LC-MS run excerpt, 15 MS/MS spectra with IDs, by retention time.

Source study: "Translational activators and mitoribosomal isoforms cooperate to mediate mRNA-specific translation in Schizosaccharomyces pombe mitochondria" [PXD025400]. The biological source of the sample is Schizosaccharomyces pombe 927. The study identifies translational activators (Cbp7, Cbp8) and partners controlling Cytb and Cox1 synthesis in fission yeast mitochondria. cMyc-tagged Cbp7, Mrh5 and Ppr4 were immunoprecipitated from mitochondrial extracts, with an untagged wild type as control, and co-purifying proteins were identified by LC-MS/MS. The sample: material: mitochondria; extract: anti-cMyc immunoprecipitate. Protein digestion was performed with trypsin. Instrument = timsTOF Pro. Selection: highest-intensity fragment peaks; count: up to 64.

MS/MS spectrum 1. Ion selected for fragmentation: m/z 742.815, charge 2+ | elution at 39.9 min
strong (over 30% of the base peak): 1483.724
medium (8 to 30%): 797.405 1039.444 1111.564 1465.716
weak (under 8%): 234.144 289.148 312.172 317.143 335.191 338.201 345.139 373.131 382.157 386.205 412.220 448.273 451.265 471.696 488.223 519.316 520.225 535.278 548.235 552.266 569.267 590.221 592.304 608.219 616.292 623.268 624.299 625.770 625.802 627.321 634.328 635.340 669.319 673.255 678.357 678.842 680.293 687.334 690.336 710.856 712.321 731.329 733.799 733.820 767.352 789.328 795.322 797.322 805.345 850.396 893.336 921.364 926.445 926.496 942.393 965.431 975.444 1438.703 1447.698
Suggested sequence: TTNEPFDGEEM[+15.9949]AK (confidence 99%)
Explained peaks: 623.268 -> y5, 680.293 -> y6, 795.322 -> y7, 942.393 -> y8, 471.696 -> y8(2+), 1039.444 -> y9, 520.225 -> y9(2+), 317.143 -> b3, 805.345 -> b7, 616.292 -> y6-CH4SO, 975.444 -> y9-CH4SO, 488.223 -> y9-CH4SO(2+), 289.148 -> a3, 733.799 -> prec-H2O(2+)

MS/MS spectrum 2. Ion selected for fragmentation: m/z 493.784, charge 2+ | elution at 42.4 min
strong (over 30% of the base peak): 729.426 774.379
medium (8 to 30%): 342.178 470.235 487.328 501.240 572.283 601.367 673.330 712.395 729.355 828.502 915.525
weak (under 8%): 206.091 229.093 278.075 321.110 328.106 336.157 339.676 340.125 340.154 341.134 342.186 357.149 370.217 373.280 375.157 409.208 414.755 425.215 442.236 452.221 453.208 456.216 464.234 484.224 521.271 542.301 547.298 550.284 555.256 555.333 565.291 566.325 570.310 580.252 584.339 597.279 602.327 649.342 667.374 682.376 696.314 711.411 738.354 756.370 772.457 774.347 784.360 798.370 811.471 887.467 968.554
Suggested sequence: ASVQNNLLK (confidence 99%)
Explained peaks: 373.280 -> y3, 487.328 -> y4, 601.367 -> y5, 729.426 -> y6, 828.502 -> y7, 414.755 -> y7(2+), 915.525 -> y8, 584.339 -> y5-NH3, 712.395 -> y6-NH3, 811.471 -> y7-NH3, 342.178 -> internal-VQN, 470.235 -> internal-QNNL

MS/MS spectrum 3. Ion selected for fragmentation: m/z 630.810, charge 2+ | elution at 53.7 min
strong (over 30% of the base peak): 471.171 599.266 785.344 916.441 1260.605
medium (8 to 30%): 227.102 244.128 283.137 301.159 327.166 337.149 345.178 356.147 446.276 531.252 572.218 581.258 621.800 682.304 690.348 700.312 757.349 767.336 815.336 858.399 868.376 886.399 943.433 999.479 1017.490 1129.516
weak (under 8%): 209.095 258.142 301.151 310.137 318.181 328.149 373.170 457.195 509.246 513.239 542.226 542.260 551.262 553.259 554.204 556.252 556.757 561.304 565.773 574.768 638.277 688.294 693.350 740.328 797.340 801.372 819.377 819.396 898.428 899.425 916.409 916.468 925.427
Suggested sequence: DKTPEEDKWL (confidence 99%)
Explained peaks: 318.181 -> y2, 446.276 -> y3, 561.304 -> y4, 690.348 -> y5, 819.396 -> y6, 916.441 -> y7, 1017.490 -> y8, 509.246 -> y8(2+), 244.128 -> b2, 345.178 -> b3, 700.312 -> b6, 815.336 -> b7, 943.433 -> b8, 1129.516 -> b9, 801.372 -> y6-H2O, 898.428 -> y7-H2O, 899.425 -> y7-NH3, 999.479 -> y8-H2O, 227.102 -> b2-NH3, 327.166 -> b3-H2O, 328.149 -> b3-NH3, 553.259 -> b5-H2O, 682.304 -> b6-H2O, 797.340 -> b7-H2O, 925.427 -> b8-H2O, 556.252 -> b9-H2O(2+), 556.757 -> b9-NH3(2+), 621.800 -> prec-H2O(2+), 1260.605 -> prec, 356.147 -> internal-PEE, 373.170 -> internal-EDK, 457.195 -> internal-TPEE, 471.171 -> internal-PEED, 599.266 -> internal-PEEDK, 785.344 -> internal-PEEDKW

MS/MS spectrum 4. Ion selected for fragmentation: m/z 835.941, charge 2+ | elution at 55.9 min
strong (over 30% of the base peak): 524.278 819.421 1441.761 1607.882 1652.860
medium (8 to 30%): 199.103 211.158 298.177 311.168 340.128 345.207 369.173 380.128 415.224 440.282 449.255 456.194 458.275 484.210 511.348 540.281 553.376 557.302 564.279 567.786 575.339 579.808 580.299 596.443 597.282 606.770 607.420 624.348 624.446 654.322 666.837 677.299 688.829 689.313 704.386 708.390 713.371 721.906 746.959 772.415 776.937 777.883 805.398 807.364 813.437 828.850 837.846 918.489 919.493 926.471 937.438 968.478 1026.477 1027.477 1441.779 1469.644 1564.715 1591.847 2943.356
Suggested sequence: QTPVNNVVDASVATQK (confidence 90%)
Explained peaks: 704.386 -> y7, 819.421 -> y8, 918.489 -> y9, 1441.761 -> y14, 540.281 -> b5, 654.322 -> b6, 557.302 -> y11-H2O(2+), 298.177 -> internal-TPV

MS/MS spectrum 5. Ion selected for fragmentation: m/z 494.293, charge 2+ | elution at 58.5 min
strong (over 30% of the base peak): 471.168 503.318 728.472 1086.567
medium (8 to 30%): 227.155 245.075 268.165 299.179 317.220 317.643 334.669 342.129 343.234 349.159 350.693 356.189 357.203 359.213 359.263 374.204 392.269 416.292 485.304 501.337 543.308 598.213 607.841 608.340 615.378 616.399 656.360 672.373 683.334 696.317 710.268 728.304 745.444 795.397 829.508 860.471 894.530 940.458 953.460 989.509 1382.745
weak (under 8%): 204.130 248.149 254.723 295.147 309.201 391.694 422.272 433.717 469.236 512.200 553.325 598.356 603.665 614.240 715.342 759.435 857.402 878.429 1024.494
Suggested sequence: GTTLNAIIGK (confidence 90%)
Explained peaks: 204.130 -> y2, 317.220 -> y3, 501.337 -> y5, 615.378 -> y6, 728.472 -> y7, 829.508 -> y8, 598.356 -> y6-NH3, 469.236 -> b5-H2O

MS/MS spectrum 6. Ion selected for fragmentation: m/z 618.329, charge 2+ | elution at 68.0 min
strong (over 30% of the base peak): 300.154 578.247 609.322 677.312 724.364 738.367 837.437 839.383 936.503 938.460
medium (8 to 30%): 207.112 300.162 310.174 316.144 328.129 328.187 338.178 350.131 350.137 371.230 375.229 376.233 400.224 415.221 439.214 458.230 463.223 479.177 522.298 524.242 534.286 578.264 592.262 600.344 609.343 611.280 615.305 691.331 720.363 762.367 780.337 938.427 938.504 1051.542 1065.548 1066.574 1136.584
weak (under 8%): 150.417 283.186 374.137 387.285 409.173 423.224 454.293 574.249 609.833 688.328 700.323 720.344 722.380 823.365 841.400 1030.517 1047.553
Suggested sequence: VAEVVESFDIK (confidence 99%)
Explained peaks: 375.229 -> y3, 522.298 -> y4, 609.322 -> y5, 738.367 -> y6, 837.437 -> y7, 936.503 -> y8, 1065.548 -> y9, 1136.584 -> y10, 300.154 -> b3, 720.363 -> y6-H2O, 310.174 -> internal-EVV-H2O, 328.187 -> internal-EVV, 350.137 -> internal-SFD, 415.221 -> internal-VVES, 463.223 -> internal-VESF, 479.177 -> internal-ESFD

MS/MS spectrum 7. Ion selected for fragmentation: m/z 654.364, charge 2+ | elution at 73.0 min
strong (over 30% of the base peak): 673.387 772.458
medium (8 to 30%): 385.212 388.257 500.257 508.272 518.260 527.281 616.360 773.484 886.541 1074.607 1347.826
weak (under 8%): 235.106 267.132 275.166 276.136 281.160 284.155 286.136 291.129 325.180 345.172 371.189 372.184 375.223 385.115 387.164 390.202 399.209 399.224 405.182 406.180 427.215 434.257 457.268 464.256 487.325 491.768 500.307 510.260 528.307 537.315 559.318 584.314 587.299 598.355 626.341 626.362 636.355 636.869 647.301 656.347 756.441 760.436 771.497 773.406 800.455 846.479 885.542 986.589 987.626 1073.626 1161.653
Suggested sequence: FSSTLVGEVLQK (confidence 99%)
Explained peaks: 388.257 -> y3, 487.325 -> y4, 616.360 -> y5, 673.387 -> y6, 772.458 -> y7, 885.542 -> y8, 986.589 -> y9, 1073.626 -> y10, 537.315 -> y10(2+), 235.106 -> b2, 598.355 -> y5-H2O, 528.307 -> y10-H2O(2+), 405.182 -> b4-H2O, 518.260 -> b5-H2O, 399.224 -> internal-LVGE

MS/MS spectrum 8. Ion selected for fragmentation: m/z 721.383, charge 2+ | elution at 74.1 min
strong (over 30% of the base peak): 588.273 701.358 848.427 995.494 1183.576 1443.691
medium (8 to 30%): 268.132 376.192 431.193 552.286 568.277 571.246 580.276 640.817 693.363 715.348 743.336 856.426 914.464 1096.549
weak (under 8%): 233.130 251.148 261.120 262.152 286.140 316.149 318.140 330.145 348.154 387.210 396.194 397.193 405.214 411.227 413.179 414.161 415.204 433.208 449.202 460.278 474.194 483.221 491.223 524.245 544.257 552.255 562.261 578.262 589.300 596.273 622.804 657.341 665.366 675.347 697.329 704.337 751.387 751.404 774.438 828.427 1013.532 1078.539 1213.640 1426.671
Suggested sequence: LDSLVYQYALEK (confidence 90%)
Explained peaks: 460.278 -> y4, 751.404 -> y6, 914.464 -> y7, 1013.532 -> y8, 1213.640 -> y10, 316.149 -> b3, 411.227 -> b4-H2O
Another precursor seems to contribute: YPSTFFLPDNSR [z=2] - 262.152 -> y2, 348.154 -> b3, 376.192 -> y3, 449.202 -> b4, 491.223 -> y4, 588.273 -> y5, 596.273 -> b5, 701.358 -> y6, 743.336 -> b6, 848.427 -> y7, 856.426 -> b7, 995.494 -> y8, 1096.549 -> y9, 1183.576 -> y10

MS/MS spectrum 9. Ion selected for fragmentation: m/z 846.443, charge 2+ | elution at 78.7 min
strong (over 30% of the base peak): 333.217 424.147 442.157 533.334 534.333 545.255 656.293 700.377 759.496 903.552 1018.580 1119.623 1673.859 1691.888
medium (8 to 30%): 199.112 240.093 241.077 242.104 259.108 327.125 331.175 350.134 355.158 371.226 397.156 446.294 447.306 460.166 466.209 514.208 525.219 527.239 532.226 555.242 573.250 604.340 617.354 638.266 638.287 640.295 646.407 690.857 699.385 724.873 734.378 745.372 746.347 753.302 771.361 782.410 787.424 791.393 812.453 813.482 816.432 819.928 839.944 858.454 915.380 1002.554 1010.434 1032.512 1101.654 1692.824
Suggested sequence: EQSDLTDGSLISLSVK (confidence 99%)
Explained peaks: 333.217 -> y3, 446.294 -> y4, 533.334 -> y5, 646.407 -> y6, 759.496 -> y7, 903.552 -> y9, 1018.580 -> y10, 1119.623 -> y11, 460.166 -> b4, 573.250 -> b5, 240.093 -> b2-H2O, 327.125 -> b3-H2O, 442.157 -> b4-H2O, 555.242 -> b5-H2O, 656.293 -> b6-H2O, 915.380 -> b9-H2O, 545.255 -> a5, 371.226 -> internal-GSLI

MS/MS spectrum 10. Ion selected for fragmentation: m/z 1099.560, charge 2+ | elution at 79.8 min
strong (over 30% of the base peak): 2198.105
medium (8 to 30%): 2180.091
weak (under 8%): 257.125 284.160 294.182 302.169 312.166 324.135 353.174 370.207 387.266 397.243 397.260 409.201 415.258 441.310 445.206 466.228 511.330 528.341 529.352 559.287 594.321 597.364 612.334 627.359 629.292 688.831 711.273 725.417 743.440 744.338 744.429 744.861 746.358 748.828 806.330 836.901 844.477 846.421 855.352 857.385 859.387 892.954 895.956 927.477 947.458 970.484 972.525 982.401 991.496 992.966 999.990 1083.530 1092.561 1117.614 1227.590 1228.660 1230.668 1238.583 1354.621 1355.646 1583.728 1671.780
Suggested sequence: LSTLISQTQQQLNNYGDFK (confidence 99%)
Explained peaks: 294.182 -> y2, 409.201 -> y3, 466.228 -> y4, 629.292 -> y5, 857.385 -> y7, 1354.621 -> y11, 1583.728 -> y13, 302.169 -> b3, 415.258 -> b4, 528.341 -> b5, 743.440 -> b7, 844.477 -> b8, 972.525 -> b9, 1228.660 -> b11, 284.160 -> b3-H2O, 397.243 -> b4-H2O, 597.364 -> b6-H2O, 725.417 -> b7-H2O, 2198.105 -> prec, 370.207 -> internal-QQL, 445.206 -> internal-SQTQ

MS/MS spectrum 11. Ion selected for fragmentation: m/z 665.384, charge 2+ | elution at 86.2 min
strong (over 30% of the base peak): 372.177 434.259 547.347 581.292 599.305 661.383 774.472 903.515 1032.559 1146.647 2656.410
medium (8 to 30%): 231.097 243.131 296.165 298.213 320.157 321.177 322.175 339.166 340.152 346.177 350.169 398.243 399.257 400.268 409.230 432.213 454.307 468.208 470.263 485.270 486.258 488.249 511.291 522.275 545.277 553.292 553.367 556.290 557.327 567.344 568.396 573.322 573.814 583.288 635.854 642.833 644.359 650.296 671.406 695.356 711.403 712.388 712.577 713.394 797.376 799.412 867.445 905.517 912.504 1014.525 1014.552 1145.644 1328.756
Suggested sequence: AILEELNILSSK (confidence 99%)
Explained peaks: 321.177 -> y3, 434.259 -> y4, 547.347 -> y5, 661.383 -> y6, 774.472 -> y7, 903.515 -> y8, 1032.559 -> y9, 1145.644 -> y10, 573.322 -> y10(2+), 298.213 -> b3, 556.290 -> b5, 644.359 -> y6-NH3, 1014.552 -> y9-H2O, 372.177 -> internal-LEE, 470.263 -> internal-ELNI, 1146.647 -> y10+i

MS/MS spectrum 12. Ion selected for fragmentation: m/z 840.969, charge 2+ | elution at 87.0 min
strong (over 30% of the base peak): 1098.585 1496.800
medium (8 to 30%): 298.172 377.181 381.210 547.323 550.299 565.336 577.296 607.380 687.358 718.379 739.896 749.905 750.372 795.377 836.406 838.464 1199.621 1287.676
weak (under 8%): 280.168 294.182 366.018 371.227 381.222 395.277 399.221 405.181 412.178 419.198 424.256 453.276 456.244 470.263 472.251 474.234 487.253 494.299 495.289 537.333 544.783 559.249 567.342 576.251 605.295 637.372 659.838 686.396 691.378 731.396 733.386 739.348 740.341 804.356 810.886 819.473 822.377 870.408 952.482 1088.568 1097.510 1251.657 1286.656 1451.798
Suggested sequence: ALPISTPYGSSLIFSK (confidence 99%)
Explained peaks: 381.210 -> y3, 494.299 -> y4, 607.380 -> y5, 838.464 -> y8, 1098.585 -> y10, 1199.621 -> y11, 1286.656 -> y12, 1496.800 -> y14, 691.378 -> y13-H2O(2+), 739.896 -> y14-H2O(2+), 565.336 -> b6-H2O, 399.221 -> internal-PIST, 605.295 -> internal-PYGSSL

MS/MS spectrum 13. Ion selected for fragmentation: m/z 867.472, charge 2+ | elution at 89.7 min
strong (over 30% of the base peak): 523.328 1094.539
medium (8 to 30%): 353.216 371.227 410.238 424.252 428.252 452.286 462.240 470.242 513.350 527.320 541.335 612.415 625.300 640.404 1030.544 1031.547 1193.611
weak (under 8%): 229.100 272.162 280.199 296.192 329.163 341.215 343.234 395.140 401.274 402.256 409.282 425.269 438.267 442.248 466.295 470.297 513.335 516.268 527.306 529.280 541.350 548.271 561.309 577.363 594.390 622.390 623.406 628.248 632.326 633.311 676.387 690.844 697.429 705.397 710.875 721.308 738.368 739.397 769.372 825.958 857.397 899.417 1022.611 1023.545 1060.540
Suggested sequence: LGVASLVPVC[+57.0215]IYPAM[+15.9949]K (confidence 90%)
Explained peaks: 462.240 -> y4, 625.300 -> y5, 1094.539 -> y9, 1193.611 -> y10, 341.215 -> b4, 428.252 -> b5, 541.335 -> b6, 640.404 -> b7, 1030.544 -> y9-CH4SO, 410.238 -> b5-H2O, 523.328 -> b6-H2O, 622.390 -> b7-H2O, 272.162 -> internal-ASL, 371.227 -> internal-VASL, 409.282 -> internal-LVPV, 470.242 -> internal-PVC[+57.0215]I, 633.311 -> internal-PVC[+57.0215]IY

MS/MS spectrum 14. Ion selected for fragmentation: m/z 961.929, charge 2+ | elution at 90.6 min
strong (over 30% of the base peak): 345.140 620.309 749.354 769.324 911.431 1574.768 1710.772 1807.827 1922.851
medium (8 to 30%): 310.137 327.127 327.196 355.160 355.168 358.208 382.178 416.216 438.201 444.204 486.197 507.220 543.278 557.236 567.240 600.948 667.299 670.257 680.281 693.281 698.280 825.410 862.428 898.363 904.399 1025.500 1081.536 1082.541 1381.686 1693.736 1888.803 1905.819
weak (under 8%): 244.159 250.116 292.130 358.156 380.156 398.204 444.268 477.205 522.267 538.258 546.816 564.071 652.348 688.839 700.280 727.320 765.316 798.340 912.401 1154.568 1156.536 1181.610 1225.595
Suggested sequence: DPPQEMAEYLEDFNPK (confidence 99%)
Explained peaks: 358.208 -> y3, 620.309 -> y5, 749.354 -> y6, 862.428 -> y7, 1025.500 -> y8, 1225.595 -> y10, 1710.772 -> y14, 1807.827 -> y15, 904.399 -> y15(2+), 310.137 -> b3, 438.201 -> b4, 567.240 -> b5, 698.280 -> b6, 769.324 -> b7, 898.363 -> b8, 1693.736 -> y14-NH3, 292.130 -> b3-H2O, 680.281 -> b6-H2O, 1922.851 -> prec, 355.160 -> internal-PQE, 557.236 -> internal-PQEMA
Another precursor seems to contribute: DASAVVNSVGILMENNYK [z=2] - 345.140 -> b4, 543.278 -> b6, 911.431 -> y7, 1081.536 -> y9, 1381.686 -> y12

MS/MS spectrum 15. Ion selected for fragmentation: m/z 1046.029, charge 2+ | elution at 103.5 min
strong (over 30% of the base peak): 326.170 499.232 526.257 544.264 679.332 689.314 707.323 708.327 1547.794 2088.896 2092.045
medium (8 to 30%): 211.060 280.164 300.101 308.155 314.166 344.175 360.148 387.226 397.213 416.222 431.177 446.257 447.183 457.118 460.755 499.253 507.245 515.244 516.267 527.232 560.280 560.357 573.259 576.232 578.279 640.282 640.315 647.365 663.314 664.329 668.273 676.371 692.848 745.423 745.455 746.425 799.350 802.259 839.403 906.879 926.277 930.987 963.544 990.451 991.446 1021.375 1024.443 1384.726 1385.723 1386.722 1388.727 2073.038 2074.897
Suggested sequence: ETLAEYPDAGWIWLLDAK (confidence 90%)
Explained peaks: 446.257 -> y4, 745.423 -> y6, 1384.726 -> y12, 1547.794 -> y13, 930.987 -> y16(2+), 344.175 -> b3, 544.264 -> b5, 707.323 -> b6, 990.451 -> b9, 326.170 -> b3-H2O, 397.213 -> b4-H2O, 526.257 -> b5-H2O, 689.314 -> b6-H2O, 516.267 -> a5, 679.332 -> a6, 991.446 -> b9+i, 1385.723 -> y12+i, 1386.722 -> y12+2i